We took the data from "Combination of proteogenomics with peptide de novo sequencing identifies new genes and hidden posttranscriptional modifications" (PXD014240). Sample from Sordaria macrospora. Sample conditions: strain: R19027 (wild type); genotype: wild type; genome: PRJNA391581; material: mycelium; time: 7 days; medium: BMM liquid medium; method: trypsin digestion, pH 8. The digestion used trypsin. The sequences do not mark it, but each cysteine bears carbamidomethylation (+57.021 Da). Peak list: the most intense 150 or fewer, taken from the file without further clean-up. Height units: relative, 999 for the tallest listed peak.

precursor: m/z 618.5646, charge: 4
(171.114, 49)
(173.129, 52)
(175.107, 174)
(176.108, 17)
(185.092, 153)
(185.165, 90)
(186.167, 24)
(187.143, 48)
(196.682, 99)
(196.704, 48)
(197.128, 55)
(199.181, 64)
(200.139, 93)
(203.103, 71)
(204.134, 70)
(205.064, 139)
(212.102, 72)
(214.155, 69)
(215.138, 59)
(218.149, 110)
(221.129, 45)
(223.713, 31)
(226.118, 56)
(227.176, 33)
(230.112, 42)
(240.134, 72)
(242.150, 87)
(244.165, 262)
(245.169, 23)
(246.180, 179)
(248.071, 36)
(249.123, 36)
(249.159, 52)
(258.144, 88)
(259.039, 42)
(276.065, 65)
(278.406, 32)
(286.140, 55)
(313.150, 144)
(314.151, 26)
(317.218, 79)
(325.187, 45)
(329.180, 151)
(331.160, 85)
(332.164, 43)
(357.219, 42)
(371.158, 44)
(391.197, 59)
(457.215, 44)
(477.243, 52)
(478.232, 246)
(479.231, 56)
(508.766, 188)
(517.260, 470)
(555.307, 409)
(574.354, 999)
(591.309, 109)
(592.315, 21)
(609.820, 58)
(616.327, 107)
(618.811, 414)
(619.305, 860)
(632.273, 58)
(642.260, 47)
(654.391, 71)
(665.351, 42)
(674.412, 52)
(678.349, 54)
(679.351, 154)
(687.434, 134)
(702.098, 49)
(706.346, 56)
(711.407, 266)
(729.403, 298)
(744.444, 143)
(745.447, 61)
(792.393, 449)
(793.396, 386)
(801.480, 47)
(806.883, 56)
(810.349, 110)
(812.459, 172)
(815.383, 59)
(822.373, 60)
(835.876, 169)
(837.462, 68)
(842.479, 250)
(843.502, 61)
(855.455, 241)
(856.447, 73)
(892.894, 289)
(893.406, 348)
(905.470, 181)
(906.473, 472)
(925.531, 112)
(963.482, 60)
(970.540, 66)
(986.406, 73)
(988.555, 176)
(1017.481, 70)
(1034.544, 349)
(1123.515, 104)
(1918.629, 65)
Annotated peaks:
246.180	y2
248.071	a2
276.065	b2
317.218	y3
574.354	y6
632.273	b5
687.434	y7
801.480	y8
835.876	b15 2+
892.894	b16 2+
988.555	y10-NH3
Proposed peptide: DCEKVNKTPAHGEGFNIGSIAVK
ID confidence: 90%
Lower-ranked matches: none in contention
Modified residues: only the fixed ones
Monoisotopic mass: 2470.2275 Da
Mass error: +0.7 ppm
Explained intensity: 16%
From protein: hydroxyacylglutathione hydrolase (SMACR_02597, A0A8S9A722)
Protein's organism: Sordaria macrospora
Precursor neutral mass: 2470.229 Da
Order not fixed by the main ion series: D1-C2, E3-V5, N6-F15, G18-I20, V22-K23
Looks chimeric with: TTQLNSISM[Oxidation]PK (2+), giving b2 203.103, y2 244.165, b3 331.160, y3 391.197, y4 478.232, y6 678.349, y7 792.393, y8 905.470